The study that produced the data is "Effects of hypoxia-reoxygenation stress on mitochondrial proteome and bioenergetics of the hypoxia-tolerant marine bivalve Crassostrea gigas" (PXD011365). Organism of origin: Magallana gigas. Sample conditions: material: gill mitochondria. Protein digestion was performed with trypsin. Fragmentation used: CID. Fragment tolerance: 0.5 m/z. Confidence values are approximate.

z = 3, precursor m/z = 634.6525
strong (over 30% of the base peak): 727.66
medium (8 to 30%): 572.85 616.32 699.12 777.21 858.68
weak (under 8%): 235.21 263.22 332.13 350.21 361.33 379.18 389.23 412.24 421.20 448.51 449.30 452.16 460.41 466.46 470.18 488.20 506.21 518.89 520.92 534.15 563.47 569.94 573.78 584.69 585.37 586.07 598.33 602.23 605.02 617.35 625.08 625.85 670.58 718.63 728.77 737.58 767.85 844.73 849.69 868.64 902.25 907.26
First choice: VSYVGGGGTNTGDALQHIR
How sure: fairly high
Elemental formula: C80H128N26O28
Calculated mass: 1900.9391 Da
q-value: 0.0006
Order not shown by the fragments: G7-R19
Peak assignments: {"350.21": "b3+", "449.30": "b4+", "506.21": "b5+", "572.85": "y17+++", "670.58": "y13++", "699.12": "y14++", "718.63": "y15-H2O++", "727.66": "y15++", "777.21": "y16++", "858.68": "y17++", "902.25": "y18++"}